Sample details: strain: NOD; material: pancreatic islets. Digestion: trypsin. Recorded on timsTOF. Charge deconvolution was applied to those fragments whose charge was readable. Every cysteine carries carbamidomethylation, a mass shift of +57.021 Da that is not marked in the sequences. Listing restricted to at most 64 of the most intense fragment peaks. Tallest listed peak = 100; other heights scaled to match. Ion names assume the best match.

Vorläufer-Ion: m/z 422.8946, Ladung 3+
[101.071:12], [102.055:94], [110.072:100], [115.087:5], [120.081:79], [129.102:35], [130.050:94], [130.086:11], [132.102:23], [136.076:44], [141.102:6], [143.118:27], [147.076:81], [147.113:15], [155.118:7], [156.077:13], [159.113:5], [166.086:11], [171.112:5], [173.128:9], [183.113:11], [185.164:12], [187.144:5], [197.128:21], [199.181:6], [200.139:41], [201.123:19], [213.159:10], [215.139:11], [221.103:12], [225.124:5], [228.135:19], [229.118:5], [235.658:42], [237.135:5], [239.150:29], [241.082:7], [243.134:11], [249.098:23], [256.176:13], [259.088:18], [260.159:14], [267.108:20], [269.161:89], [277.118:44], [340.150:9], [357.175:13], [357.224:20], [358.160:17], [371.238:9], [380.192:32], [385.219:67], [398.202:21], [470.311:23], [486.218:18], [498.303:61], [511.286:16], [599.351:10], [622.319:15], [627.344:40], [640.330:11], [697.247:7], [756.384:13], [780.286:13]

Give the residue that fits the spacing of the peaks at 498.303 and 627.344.
Gap 129.041: glutamate (E), residue mass 129.043.

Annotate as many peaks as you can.
y1+ 132.102; y2+ 269.161; y3+ 398.202; y4+ 511.286; y5+ 640.330; b2+ 256.176; b3+ 385.219; b4+ 498.303; b5+ 627.344; b6+ 756.384; y3-H2O+ 380.192; y5-H2O+ 622.319; b2-NH3+ 239.150; b2-NH3++ 120.081; a3+ 357.224; a5+ 599.351; immonium E 102.055; immonium H 110.072

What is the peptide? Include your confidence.
- VRELEELEHL - firm

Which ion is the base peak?
m/z 110.072 is labelled immonium H, which refers to the immonium ion of histidine.

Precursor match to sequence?
Theoretical m/z 422.8945; mass error +0.3 ppm.

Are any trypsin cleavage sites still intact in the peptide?
Missed cleavages: 1; C-terminal to R2.

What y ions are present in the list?
y1, y2, y3, y4 and y5.